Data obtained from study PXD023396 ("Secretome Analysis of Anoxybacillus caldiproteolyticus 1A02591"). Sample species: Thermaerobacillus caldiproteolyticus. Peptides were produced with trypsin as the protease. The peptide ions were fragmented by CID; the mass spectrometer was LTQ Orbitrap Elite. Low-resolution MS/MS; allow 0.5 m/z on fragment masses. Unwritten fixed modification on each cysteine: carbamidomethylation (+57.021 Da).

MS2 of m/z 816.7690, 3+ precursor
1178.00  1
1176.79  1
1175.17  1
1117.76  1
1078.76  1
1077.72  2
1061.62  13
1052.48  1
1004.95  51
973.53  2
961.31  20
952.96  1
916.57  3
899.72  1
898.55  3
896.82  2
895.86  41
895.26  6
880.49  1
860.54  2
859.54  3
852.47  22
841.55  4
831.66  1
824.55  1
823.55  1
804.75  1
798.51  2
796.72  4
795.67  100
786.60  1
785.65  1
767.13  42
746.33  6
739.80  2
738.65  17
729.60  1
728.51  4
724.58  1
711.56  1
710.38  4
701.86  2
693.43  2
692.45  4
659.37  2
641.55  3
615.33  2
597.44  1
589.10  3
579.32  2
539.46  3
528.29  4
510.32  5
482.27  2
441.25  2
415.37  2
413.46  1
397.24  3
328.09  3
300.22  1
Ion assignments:
328.09	b3
510.32	b5-H2O
528.29	b5
539.46	y9++
589.10	y10++
728.51	b7-H2O
729.60	b7-H2O M+1
738.65	y13++ or y6
746.33	b7
767.13	y14++
795.67	y15++
841.55	b8-H2O
859.54	b8
860.54	b8 M+1
895.86	y17++
898.55	b9-H2O
899.72	b9-H2O M+1
916.57	b9
961.31	y18++
1004.95	y19++
1077.72	y9
1078.76	y9 M+1
Call: VDIISMSLGGPSDVPELHQAVKR
Reliability: firm
Modified residues: none | Precursor mass error: +0.4 ppm | Bonds covered: 9 of 22 | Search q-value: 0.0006 | Source protein: Major intracellular serine protease (HNR31_003402, A0A7V9Z9R1) | Location: 148-170 | Protein's organism: Thermaerobacillus caldiproteolyticus | Precursor neutral mass: 2447.285 Da | Order not fixed by the main ion series: V1-I3, G10-D13, P15-R23